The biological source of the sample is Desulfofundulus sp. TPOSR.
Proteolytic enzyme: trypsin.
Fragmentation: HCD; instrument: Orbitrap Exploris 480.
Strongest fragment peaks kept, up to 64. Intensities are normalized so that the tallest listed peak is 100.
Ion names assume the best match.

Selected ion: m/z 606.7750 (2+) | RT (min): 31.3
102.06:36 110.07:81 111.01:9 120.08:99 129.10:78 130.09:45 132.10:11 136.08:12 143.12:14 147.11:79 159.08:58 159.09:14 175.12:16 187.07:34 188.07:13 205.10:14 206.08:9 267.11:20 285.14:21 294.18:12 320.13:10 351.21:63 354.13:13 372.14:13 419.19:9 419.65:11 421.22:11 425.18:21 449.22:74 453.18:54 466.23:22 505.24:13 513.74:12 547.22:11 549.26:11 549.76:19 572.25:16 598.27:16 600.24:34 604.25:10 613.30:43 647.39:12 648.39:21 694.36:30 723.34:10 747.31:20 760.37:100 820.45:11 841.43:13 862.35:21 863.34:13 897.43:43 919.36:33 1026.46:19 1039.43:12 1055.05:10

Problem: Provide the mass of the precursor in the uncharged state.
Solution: Evaluating 2 × (m/z − 1.00728) gives 1211.535 Da.

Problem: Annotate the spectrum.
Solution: 102.06 is Imm-E, 110.07 is Imm-H, 120.08 is Imm-F, 129.10 is y1-H2O, 130.09 is y1-NH3, 147.11 is y1, 159.08 is a2, 187.07 is b2, 205.10 is GF internal, 267.11 is EH internal, 285.14 is HF internal, 294.18 is y2, 351.21 is y3, 425.18 is a4, 449.22 is y7 2+, 453.18 is b4, 466.23 is y4, 505.24 is y8-NH3 2+, 513.74 is y8 2+, 549.26 is y9 2+, 572.25 is a5, 598.27 is prec-NH3 2+, 600.24 is b5, 613.30 is y5, 747.31 is b6, 760.37 is y6, 862.35 is b7, 897.43 is y7, 919.36 is b8, 1026.46 is y8

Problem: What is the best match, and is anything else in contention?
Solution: DAEHFFDGFK 0.99

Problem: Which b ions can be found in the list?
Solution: b2, b4, b5, b6, b7 and b8.

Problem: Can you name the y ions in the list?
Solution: y1, y2, y3, y4, y5, y6, y7, y8 and y9.